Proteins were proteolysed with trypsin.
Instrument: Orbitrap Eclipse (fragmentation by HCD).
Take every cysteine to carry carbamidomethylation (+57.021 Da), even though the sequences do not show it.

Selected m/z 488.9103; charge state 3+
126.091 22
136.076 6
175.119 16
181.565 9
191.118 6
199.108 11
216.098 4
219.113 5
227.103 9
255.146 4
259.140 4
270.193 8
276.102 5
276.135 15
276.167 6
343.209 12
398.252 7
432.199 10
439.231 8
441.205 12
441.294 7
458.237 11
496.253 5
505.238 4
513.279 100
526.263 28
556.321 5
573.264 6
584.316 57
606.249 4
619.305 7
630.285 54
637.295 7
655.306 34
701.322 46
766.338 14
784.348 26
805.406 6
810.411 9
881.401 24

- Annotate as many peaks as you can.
  136.076: immonium Y, 175.119: y1, 191.118: b3-NH3++, 199.108: internal PE-CO, 227.103: internal PE, 259.140: y2-NH3, 270.193: b2, 276.167: y2, 398.252: b3, 432.199: y7-H2O++, 439.231: y3, 441.205: y7++, 496.253: b4-NH3, 505.238: b9-NH3++, 513.279: b4, 526.263: y4, 556.321: a5, 584.316: b5, 637.295: y5-H2O, 655.306: y5, 766.338: y6-H2O, 784.348: y6, 810.411: b7, 881.401: y7

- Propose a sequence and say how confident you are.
  RLQDAPEESYTR [confident, 99%]

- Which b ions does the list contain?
  b2, b3, b4, b5 and b7.

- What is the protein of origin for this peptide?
  Histidine biosynthesis trifunctional protein (HIS4, P00815), residues 255 to 266.

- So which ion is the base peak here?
  The identity of the m/z 513.279 peak is b4: the first 4 residues (RLQD), charge 1+.